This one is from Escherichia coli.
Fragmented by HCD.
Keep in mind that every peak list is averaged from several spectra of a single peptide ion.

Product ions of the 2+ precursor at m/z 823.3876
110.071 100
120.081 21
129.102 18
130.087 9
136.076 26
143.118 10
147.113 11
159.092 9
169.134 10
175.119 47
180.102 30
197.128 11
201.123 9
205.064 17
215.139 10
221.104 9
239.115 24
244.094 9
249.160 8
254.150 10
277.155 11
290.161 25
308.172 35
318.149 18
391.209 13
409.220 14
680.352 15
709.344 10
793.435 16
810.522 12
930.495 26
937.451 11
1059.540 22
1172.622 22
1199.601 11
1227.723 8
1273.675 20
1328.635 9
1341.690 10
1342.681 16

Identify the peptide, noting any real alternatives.
1. M(ox)GLEYVDIFYSHR 99%

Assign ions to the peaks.
mz,ion
175.119,y1
1199.601,y9
1328.635,y10
205.064,b2
318.149,b3
709.344,b6
937.451,b8
254.150,b3-CH4SO
290.161,a3
110.071,H immonium
120.081,F immonium
136.076,Y immonium